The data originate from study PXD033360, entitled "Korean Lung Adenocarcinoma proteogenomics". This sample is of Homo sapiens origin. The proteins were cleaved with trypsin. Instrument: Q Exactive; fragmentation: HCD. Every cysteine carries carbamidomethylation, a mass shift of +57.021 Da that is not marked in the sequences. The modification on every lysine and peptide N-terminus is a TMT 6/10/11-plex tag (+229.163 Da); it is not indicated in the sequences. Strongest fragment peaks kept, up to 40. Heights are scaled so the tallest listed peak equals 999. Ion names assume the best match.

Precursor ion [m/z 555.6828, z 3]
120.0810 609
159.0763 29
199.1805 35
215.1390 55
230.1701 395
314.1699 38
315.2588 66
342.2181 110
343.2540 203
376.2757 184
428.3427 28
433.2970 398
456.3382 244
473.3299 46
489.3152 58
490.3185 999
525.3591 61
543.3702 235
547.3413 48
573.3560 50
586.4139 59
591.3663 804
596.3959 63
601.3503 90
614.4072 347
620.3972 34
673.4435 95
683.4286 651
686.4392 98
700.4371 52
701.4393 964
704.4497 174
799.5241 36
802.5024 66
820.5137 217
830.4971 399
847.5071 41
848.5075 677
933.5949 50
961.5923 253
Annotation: y_1+ at 376.2757, y_2+ at 433.2970, y_3+ at 490.3185, y_4+ at 591.3663, y_5+ at 704.4497, b_1+ at 343.2540, b_2+ at 456.3382, b_3+ at 543.3702, b_4+ at 614.4072, b_5+ at 701.4393, b_6+ at 848.5075, b_7+ at 961.5923, y_4-H2O+ at 573.3560, y_5-H2O+ at 686.4392, y_6-H2O+ at 799.5241, b_3-H2O+ at 525.3591, b_4-H2O+ at 596.3959, b_5-H2O+ at 683.4286, b_6-H2O+ at 830.4971, a_1+ at 315.2588, a_2+ at 428.3427, a_4+ at 586.4139, a_5+ at 673.4435, a_6+ at 820.5137, a_7+ at 933.5949, internal-SA at 159.0763, internal-LT at 215.1390, immonium F at 120.0810, whole tag at 230.1701
Candidate: LLSASFLLTGGK [very strong]
Modified residues: only the fixed ones; Molecular formula: C72[13C]8H135N15[15N]2O20; Explained intensity: 93%; From protein: Huntingtin (HTT, P42858); Location: 687-698